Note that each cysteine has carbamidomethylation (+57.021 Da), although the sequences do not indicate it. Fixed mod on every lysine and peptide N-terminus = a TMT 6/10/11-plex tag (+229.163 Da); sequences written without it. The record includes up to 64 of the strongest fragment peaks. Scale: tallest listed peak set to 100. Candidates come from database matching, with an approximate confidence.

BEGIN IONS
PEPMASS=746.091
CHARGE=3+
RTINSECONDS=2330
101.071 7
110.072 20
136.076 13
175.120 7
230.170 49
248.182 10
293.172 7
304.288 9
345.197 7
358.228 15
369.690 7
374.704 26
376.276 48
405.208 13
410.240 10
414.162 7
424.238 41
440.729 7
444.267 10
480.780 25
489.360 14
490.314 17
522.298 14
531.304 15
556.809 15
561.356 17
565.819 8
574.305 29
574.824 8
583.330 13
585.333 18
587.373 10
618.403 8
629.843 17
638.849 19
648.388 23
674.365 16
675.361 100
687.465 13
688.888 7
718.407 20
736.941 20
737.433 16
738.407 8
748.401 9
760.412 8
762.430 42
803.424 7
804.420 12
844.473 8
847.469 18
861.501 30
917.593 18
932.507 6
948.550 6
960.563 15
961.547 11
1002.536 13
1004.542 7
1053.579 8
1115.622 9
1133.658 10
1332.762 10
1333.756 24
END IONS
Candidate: FAHYVITSQVVNSANK
Confidence: 99%
Calculated mass: 2235.2417 Da
Intensity explained: 47%
Bonds covered: 13 of 15
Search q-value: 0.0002
Observed mass: 2235.251 Da
Order taken from the database: F1-H3
Identified fragments: 101.071 is immonium Q; 110.072 is immonium H; 136.076 is immonium Y; 230.170 is cleaved tag; 293.172 is b3^2+; 374.704 is b4^2+; 376.276 is y1; 424.238 is b5^2+; 480.780 is b6^2+; 490.314 is y2; 522.298 is b7-18^2+; 531.304 is b7^2+; 561.356 is y3; 565.819 is b8-18^2+; 574.824 is b8^2+; 585.333 is b3; 629.843 is b9-18^2+; 638.849 is b9^2+; 648.388 is y4; 748.401 is b4; 762.430 is y5; 844.473 is y6-17; 847.469 is b5; 861.501 is y6
Looks chimeric with: QTDSVLELK, charge 2, m/z 745.95; its peaks: 489.360 is y2; 574.305 is b3; 618.403 is y3; 917.593 is y6; 1002.536 is b7; 1115.622 is b8; 1133.658 is y8

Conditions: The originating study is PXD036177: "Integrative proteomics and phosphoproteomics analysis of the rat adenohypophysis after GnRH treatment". The analysed material came from Rattus norvegicus. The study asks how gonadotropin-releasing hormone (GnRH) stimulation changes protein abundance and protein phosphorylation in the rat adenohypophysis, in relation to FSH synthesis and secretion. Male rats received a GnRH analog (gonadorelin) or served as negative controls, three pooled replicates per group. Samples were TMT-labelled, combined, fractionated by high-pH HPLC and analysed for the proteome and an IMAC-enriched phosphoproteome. Adenohypophysis lysed in 8 M urea, reduced, alkylated, trypsin digested, TMT labelled, high-pH reverse-phase fractionated, IMAC phosphopeptide enrichment; EASY-nLC 1200 nanoLC coupled to Q Exactive HF-X, DDA, MaxQuant. Conditions of this sample: material: adenohypophysis; multiplexed conditions: negative control and GnRH (gonadorelin) treated. Proteolytic enzyme: trypsin. Ion dissociation was performed by HCD.